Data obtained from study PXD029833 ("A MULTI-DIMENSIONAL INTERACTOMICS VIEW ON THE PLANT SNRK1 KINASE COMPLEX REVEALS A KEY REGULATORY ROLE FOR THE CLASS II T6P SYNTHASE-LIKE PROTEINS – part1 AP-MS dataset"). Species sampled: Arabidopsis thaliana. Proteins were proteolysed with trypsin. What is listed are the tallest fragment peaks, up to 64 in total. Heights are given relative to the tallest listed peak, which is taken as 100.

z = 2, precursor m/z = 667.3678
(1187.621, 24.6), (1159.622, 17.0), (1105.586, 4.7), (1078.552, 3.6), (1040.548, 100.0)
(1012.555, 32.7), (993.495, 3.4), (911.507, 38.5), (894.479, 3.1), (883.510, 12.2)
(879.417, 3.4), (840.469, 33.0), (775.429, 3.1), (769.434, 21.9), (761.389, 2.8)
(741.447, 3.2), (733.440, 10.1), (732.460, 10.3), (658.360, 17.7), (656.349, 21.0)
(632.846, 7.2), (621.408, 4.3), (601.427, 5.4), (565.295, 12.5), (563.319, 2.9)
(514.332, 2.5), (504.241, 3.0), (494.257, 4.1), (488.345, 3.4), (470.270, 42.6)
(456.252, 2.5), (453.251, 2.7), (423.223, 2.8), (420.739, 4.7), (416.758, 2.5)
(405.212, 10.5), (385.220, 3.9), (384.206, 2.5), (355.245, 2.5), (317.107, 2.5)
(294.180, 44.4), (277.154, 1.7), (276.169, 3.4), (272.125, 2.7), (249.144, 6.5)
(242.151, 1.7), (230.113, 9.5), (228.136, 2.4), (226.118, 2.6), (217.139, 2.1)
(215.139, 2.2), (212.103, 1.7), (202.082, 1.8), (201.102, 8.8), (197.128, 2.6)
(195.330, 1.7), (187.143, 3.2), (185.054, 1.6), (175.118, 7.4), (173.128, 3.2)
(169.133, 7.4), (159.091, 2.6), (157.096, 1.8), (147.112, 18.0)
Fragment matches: y1 at 147.112, W immonium at 159.091, internal-AAE at 272.125, y2-H2O at 276.169, y2-NH3 at 277.154, y2 at 294.180, b3 at 355.245, b6^2+ at 385.220, y3-H2O at 405.212, b7^2+ at 420.739, y3 at 423.223, b4 at 470.270, y4 at 494.257, y5 at 565.295, b5 at 656.349, p-H2O^2+ at 658.360, b6 at 769.434, b7 at 840.469, a8 at 883.510, b8-NH3 at 894.479, b8 at 911.507, a9 at 1012.555, b9 at 1040.548, y9 at 1078.552, a10 at 1159.622, b10 at 1187.621
Leading candidate: RVVDWLAAEFK (99%)
PTMs: none | Formula: C63H96N16O16 | Theoretical neutral mass: 1332.7190 Da | Error: +1.5 ppm | Bond coverage: 9 of 10 | Neutral mass: 1332.721 Da | Order not shown by the fragments: R1-V2